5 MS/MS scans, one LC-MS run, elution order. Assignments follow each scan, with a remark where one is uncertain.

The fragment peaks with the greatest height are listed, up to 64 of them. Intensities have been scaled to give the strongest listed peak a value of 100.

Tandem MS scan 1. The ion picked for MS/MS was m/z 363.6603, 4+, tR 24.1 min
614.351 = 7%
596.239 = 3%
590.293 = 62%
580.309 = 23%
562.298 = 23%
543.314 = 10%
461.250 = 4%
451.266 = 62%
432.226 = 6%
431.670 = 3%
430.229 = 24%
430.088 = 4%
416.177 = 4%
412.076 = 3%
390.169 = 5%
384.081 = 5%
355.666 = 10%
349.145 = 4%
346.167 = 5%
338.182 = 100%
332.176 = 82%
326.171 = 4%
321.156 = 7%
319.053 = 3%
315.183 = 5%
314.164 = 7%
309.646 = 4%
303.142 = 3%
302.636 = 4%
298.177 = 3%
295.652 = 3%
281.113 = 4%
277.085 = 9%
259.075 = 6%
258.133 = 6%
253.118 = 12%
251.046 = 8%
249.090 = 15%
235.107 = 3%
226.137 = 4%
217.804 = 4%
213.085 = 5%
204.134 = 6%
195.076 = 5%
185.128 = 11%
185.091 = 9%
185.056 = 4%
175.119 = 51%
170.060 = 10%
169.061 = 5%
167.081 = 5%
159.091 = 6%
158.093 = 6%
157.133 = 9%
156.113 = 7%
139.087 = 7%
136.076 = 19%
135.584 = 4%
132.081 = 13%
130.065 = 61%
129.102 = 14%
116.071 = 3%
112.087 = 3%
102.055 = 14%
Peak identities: 102.055 = immonium E, 112.087 = immonium R-NH3, 136.076 = immonium Y, 158.093 = b2 2+, 159.091 = immonium W, 175.119 = y1, 226.137 = y3 2+, 315.183 = b2, 321.156 = y2-NH3, 338.182 = y2, 355.666 = y5-NH3 2+, 390.169 = internal-M(ox)EL, 412.076 = internal-E(al)EM(ox)-H2O, 430.088 = internal-E(al)EM(ox), 451.266 = y3, 562.298 = y4-H2O, 580.309 = y4, 596.239 = b4
Candidate: KWQEEM(ox)ELYR and an aluminium ion in place of three protons (+23.958 Da), position not fixed by the fragments
P(correct): 85%
Observed mass: 1450.612 Da

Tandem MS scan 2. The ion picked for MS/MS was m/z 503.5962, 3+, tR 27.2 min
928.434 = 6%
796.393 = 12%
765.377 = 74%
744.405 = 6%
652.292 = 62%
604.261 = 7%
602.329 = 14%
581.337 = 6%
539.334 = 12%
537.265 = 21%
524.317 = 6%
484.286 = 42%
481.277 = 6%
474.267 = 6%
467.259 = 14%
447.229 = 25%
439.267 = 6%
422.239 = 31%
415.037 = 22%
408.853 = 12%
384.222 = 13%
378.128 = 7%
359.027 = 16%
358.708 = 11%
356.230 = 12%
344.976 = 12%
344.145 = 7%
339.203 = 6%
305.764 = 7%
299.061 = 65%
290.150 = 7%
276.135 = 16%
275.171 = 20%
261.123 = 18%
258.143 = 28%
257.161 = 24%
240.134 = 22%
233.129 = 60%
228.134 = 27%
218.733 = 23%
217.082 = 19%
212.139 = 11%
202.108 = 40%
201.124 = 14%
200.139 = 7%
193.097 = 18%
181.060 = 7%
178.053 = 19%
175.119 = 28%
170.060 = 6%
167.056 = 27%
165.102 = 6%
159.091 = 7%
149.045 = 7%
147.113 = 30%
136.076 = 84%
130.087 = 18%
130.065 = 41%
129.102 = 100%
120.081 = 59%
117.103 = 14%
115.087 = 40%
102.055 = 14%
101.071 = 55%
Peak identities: 101.071 = a1, 120.081 = immonium F, 129.102 = y1-H2O, 130.087 = y1-NH3, 136.076 = immonium Y, 147.113 = y1, 200.139 = internal-VQ-CO, 228.134 = internal-VQ, 233.129 = internal-PY-CO, 240.134 = b2-NH3, 257.161 = b2, 258.143 = y2-NH3, 261.123 = internal-PY, 275.171 = y2, 276.135 = internal-FQ, 339.203 = b3-NH3, 344.145 = internal-LDD, 356.230 = b3, 378.128 = internal-DDF, 422.239 = y3, 467.259 = b4-NH3, 484.286 = b4, 537.265 = y4, 581.337 = b5, 604.261 = internal-PYLDD, 652.292 = y5, 744.405 = b6, 765.377 = y6, 928.434 = y7
Candidate: (cam)-AKVQPYLDDFQK
P(correct): 50%
Lower-ranked matches: AK(cam)VQPYLDDFQK - 20%
Observed mass: 1507.767 Da

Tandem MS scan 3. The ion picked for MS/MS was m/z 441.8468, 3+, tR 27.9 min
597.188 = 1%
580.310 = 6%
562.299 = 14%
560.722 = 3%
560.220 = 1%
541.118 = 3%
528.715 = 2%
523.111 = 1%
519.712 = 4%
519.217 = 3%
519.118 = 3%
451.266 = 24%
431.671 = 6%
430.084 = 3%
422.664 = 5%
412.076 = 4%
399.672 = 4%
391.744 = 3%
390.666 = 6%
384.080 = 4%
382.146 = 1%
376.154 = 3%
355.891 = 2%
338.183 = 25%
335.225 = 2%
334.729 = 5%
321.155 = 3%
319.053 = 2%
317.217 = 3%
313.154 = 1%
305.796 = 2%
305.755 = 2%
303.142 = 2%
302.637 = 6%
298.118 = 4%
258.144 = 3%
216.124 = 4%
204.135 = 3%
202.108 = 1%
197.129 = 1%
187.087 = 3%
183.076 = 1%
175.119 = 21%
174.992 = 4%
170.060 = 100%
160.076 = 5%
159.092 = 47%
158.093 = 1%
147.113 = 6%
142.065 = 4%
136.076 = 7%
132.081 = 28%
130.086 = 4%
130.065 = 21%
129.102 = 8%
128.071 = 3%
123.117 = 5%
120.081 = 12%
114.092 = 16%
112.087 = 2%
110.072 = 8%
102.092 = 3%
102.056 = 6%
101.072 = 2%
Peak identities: 101.072 = immonium Q, 102.056 = immonium E, 112.087 = immonium R-NH3, 136.076 = immonium Y, 158.093 = y1-NH3, 159.092 = immonium W, 175.119 = y1, 298.118 = b2-NH3, 321.155 = y2-NH3, 338.183 = y2, 412.076 = internal-E(al)EM(ox)-H2O, 430.084 = internal-E(al)EM(ox), 451.266 = y3, 560.220 = y8-H2O 2+, 562.299 = y4-H2O, 580.310 = y4, 597.188 = b4
Candidate: WQEEM(ox)ELYR, carrying an aluminium ion in place of three protons (+23.958 Da) at an undetermined site
P(correct): 90%
Observed mass: 1322.519 Da

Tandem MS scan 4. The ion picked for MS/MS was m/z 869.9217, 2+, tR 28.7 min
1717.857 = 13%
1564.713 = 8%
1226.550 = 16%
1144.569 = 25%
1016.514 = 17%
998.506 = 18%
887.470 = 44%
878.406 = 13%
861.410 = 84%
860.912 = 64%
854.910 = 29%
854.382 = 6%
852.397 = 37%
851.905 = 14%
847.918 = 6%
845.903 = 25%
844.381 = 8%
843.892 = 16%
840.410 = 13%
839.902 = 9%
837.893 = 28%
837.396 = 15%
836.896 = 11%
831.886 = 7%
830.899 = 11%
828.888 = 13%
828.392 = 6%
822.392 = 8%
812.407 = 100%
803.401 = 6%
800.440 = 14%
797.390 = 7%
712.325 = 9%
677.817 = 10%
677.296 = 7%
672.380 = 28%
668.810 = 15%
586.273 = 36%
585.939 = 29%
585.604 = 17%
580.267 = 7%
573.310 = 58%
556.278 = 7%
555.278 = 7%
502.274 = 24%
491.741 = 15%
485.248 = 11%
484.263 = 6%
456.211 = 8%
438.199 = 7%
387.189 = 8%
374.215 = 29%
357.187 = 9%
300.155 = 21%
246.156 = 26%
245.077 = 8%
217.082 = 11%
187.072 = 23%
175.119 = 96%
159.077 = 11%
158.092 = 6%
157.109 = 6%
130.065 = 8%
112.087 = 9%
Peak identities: no assignments
Candidate: no reliable match
Observed mass: 1737.829 Da

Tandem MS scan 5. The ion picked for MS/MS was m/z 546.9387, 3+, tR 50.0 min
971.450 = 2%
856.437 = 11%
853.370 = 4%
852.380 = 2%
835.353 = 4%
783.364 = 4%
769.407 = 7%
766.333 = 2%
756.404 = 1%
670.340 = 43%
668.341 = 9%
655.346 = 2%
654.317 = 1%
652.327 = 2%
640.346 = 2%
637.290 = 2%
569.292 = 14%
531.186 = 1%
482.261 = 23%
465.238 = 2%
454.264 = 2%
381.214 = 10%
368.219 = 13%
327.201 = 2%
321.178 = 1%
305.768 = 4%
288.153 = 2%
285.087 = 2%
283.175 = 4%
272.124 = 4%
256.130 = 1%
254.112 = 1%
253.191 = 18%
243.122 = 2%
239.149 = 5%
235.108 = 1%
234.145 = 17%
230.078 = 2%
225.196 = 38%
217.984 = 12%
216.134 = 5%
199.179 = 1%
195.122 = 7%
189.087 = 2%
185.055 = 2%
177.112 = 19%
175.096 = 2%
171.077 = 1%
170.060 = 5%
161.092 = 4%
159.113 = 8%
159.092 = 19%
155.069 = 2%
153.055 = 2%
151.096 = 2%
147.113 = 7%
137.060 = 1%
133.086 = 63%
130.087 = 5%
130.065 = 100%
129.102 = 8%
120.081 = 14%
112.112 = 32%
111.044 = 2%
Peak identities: 112.112 = a1, 120.081 = immonium F, 129.102 = y1-H2O, 130.087 = y1-NH3, 147.113 = y1, 159.092 = immonium W, 161.092 = internal-TS-CO, 171.077 = internal-TS-H2O, 189.087 = internal-TS, 216.134 = y2-H2O, 225.196 = a2, 230.078 = internal-DN, 234.145 = y2, 235.108 = internal-FS, 253.191 = b2, 368.219 = b3, 381.214 = y3, 454.264 = a4, 465.238 = b4-NH3, 482.261 = b4, 531.186 = internal-DNWD, 569.292 = y5, 640.346 = a5, 652.327 = y6-H2O, 668.341 = b5, 670.340 = y6, 766.333 = b6-NH3, 769.407 = y7, 783.364 = b6, 852.380 = b7-H2O, 853.370 = b7-NH3, 856.437 = y8
Candidate: (+26)-LLDNWDSVTSTFSK
P(correct): 85%
Mods: an acetaldehyde adduct on the N-terminus | Observed mass: 1637.794 Da

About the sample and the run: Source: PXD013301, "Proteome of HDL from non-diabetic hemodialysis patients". The sample is from Homo sapiens. Sample conditions: material: HDL from plasma; clinical group: healthy control (potential kidney donor). The proteins underwent trypsin digestion. Acquisition instrument: Q Exactive.